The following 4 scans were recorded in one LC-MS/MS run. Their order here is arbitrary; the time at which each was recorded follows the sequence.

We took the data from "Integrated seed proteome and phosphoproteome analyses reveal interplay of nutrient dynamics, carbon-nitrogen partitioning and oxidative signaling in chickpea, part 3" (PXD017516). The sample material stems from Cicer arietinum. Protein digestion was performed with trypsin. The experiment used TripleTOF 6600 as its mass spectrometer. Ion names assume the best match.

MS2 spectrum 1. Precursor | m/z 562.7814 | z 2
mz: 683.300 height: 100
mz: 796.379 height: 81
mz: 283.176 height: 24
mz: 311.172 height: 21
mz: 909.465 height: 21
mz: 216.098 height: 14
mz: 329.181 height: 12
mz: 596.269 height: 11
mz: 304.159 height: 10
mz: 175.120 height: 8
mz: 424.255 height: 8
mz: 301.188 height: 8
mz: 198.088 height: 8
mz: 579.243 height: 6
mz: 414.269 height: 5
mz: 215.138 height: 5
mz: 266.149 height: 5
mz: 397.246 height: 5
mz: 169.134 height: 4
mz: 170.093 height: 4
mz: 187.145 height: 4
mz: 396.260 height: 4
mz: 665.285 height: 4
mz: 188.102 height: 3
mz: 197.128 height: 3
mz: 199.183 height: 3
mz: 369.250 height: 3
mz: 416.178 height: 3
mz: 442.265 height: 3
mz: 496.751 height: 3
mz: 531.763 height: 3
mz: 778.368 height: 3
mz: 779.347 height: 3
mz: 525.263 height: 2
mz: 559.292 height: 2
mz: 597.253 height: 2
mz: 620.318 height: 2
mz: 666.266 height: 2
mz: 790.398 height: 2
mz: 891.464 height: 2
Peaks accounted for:
mz,ion
175.120,y1 +R
304.159,y2 +E
596.269,y4 +YE
683.300,y5 +S
796.379,y6 +I
909.465,y7 +L
216.098,b3 +GGT
329.181,b4 +L
442.265,b5 +I
416.178,y3-NH3
579.243,y4-NH3
665.285,y5-H2O
666.266,y5-NH3
778.368,y6-H2O
779.347,y6-NH3
891.464,y7-H2O
496.751,y8-H2O^2
525.263,y9-H2O^2
198.088,b3-H2O
311.172,b4-H2O
424.255,b5-H2O
188.102,a3
301.188,a4
414.269,a5
187.145,internal TL-CO
197.128,internal TL-H2O
215.138,internal TL
Top hit: GGTLISYEER - confident
Recorded at 23.0 min

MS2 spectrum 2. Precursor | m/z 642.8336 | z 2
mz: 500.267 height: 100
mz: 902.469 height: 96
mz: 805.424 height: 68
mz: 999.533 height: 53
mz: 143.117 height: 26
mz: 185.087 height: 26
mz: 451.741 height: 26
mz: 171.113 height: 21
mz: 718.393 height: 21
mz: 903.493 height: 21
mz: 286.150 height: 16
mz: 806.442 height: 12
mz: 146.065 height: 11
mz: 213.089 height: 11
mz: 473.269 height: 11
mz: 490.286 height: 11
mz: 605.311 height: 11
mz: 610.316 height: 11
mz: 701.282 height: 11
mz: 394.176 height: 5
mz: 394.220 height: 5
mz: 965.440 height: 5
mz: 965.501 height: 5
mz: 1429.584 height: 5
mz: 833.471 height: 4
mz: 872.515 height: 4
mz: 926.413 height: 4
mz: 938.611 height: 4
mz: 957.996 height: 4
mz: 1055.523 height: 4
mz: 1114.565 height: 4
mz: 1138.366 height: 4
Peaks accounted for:
mz,ion
490.286,y4
605.311,y5 +D
718.393,y6 +L
805.424,y7 +S
902.469,y8 +P
451.741,y8^2
999.533,y9 +P
500.267,y9^2
1114.565,y10 +D
171.113,b2 +GI
926.413,b9
143.117,a2
Top hit: GIDPPSLDMLAR - confident
Recorded at 32.3 min

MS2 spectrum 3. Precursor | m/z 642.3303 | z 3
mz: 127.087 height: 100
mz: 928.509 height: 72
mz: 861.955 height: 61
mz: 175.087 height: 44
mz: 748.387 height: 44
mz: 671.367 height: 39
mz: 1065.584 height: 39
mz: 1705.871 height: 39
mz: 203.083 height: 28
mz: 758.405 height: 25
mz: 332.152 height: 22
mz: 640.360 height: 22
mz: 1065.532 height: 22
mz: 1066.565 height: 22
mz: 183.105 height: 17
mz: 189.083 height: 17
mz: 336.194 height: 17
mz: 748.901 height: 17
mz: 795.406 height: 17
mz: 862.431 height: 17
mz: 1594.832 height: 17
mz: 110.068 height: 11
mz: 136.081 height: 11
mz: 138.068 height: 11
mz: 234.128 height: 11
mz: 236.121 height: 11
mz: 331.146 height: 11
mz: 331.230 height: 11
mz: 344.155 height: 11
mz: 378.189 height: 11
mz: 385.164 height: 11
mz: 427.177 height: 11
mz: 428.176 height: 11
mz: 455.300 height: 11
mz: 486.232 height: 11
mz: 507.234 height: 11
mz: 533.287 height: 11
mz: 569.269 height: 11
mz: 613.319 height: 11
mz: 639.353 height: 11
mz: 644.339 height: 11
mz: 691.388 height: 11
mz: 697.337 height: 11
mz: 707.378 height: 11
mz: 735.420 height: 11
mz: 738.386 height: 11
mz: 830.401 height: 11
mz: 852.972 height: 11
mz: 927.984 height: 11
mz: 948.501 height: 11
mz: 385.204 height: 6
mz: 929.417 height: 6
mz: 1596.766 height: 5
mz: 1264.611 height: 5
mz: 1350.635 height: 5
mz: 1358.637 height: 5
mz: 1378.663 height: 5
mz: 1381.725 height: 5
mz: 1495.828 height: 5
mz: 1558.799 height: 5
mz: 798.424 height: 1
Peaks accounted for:
mz,ion
331.230,y3 +ALK
671.367,y6 +PQD
336.194,y6^2
758.405,y7 +S
928.509,y9 +GL
1065.584,y10 +H
533.287,y10^2
640.360,y12^2 +TL
748.387,y14^2 +DT
1594.832,y15 +V
861.955,y16^2 +Q
203.083,b2 +AM
331.146,b3 +Q
1705.871,y16-NH3
175.087,a2
428.176,internal SPQD
Top hit: AMQVDTTLHGLSPQDALK - confident
Recorded at 28.5 min

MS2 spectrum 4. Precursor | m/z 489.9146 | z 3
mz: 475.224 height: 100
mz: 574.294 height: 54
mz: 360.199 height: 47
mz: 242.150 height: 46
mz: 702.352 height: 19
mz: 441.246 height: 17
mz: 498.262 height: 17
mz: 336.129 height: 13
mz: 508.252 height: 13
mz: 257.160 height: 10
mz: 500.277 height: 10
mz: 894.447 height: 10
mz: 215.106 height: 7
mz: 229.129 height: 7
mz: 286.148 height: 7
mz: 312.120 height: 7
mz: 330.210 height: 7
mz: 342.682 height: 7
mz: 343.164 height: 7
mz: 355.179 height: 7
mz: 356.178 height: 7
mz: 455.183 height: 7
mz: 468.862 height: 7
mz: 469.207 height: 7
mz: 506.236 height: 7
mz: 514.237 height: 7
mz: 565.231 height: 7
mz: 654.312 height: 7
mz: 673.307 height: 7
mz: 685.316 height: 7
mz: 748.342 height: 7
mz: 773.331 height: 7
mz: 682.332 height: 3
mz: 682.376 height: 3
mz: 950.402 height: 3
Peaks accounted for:
mz,ion
360.199,y3 +QGR
475.224,y4 +D
574.294,y5 +V
702.352,y6 +Q
242.150,b2 +IQ
441.246,b4 +AQ
498.262,b5 +G
894.447,b9
343.164,y6-NH3^2
Top hit: IQAQGPGNQVDQGR - confident
Recorded at 16.6 min